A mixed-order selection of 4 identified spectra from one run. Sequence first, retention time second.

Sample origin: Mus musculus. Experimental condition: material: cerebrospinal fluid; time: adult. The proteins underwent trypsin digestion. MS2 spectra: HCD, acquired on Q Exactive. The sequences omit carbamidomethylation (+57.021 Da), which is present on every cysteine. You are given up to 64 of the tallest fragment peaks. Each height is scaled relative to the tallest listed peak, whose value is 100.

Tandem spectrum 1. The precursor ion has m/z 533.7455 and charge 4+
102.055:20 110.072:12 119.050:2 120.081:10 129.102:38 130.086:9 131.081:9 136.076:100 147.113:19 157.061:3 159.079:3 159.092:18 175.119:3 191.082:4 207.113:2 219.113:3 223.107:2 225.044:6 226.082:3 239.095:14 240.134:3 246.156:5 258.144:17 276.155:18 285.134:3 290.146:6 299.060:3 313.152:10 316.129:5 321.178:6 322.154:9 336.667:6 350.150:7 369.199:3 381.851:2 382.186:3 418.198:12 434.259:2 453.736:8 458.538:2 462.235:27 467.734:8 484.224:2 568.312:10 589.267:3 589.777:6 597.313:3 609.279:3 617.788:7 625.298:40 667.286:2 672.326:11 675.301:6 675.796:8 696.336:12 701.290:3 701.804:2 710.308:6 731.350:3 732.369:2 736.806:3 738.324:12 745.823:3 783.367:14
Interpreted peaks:
102.055,immonium E
110.072,immonium H
120.081,immonium F
129.102,y1-H2O
130.086,y1-NH3
136.076,immonium Y
147.113,y1
159.092,immonium W
223.107,y3-NH3++
258.144,y2-H2O
276.155,y2
285.134,int FH
313.152,y4++
316.129,int WE
322.154,int YW-CO
336.667,b5++
350.150,int YW
418.198,b6++
462.235,y3
467.734,b7++
609.279,b10-NH3++
617.788,b10++
625.298,y4
672.326,b5
675.301,b11++
675.796,b11++ iso1
696.336,y5
710.308,b12-NH3++
745.823,b13-NH3++
783.367,y6
Peptide candidates:
  KCVFHYVENGDSAYWEK (prob. 99%)
Recorded at 82.2 min

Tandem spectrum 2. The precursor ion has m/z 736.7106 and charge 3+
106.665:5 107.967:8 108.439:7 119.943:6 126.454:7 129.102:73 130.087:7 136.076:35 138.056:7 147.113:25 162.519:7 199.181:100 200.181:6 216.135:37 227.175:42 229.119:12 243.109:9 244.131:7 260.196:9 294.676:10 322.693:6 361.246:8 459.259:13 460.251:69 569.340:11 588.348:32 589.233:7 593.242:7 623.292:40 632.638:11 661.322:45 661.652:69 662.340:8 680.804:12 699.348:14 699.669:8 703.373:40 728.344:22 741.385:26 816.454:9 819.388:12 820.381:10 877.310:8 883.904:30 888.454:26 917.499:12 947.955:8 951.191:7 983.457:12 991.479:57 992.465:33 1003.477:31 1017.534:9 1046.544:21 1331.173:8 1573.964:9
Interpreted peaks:
136.076,immonium Y
199.181,a2
216.135,int SK
227.175,b2
229.119,int LD
244.131,int DK
294.676,y5++
459.259,y8++
460.251,y4
588.348,y5
661.322,y11-NH3++
703.373,y6
816.454,y7
819.388,y14++
883.904,y15++
917.499,y8
947.955,y16++
991.479,y17++
1046.544,y9
Peptide candidates:
  LISKEANNYEETLDKPTSR (prob. 99%)
Recorded at 59.4 min

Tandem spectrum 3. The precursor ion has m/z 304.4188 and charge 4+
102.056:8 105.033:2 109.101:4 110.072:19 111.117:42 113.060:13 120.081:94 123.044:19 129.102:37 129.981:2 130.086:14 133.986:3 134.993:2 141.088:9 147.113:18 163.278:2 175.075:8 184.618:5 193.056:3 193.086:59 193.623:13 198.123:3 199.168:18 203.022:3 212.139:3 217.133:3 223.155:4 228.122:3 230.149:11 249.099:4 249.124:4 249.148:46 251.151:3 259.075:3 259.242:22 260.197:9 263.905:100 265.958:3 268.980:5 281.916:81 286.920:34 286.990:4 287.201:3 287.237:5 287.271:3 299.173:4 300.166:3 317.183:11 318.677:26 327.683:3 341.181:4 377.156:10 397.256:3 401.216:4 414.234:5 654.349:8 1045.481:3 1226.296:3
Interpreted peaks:
102.056,immonium E
110.072,immonium H
120.081,immonium F
129.102,y1-H2O
130.086,y1-NH3
147.113,y1
212.139,b2-H2O
230.149,b2
260.197,y2
299.173,b3-H2O
300.166,y7+++
317.183,b3
318.677,y5-H2O++
327.683,y5++
397.256,y3
401.216,y6++
414.234,b4
Peptide candidates:
  TKSPFEQHIK (prob. 99%)
Recorded at 23.5 min

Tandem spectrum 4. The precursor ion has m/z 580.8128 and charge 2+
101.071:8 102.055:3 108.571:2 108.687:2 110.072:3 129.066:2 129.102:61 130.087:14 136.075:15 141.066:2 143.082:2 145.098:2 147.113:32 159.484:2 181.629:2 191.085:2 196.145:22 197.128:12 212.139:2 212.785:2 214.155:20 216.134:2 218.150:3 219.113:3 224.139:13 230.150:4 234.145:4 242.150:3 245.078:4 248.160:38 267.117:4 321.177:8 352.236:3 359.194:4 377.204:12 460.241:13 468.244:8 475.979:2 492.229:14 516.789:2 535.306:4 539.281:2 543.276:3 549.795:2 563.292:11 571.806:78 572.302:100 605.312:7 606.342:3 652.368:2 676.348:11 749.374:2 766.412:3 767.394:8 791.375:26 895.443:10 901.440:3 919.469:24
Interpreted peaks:
101.071,a1
102.055,immonium E
129.102,y1-H2O
130.087,y1-NH3
147.113,y1
214.155,a2
224.139,b2-H2O
230.150,y2-H2O
242.150,b2
245.078,int DE
248.160,y2
352.236,b3-H2O
359.194,y3-H2O
377.204,y3
460.241,y8++
468.244,b4-NH3
492.229,y4
516.789,y9++
539.281,b5-NH3
571.806,p-H2O++
572.302,p-NH3++
605.312,y5
652.368,b6-NH3
676.348,y6
766.412,b7-H2O
767.394,b7-NH3
791.375,y7
895.443,b8-H2O
919.469,y8
Peptide candidates:
  QLKDAIDETK (prob. 99%)
Recorded at 31.5 min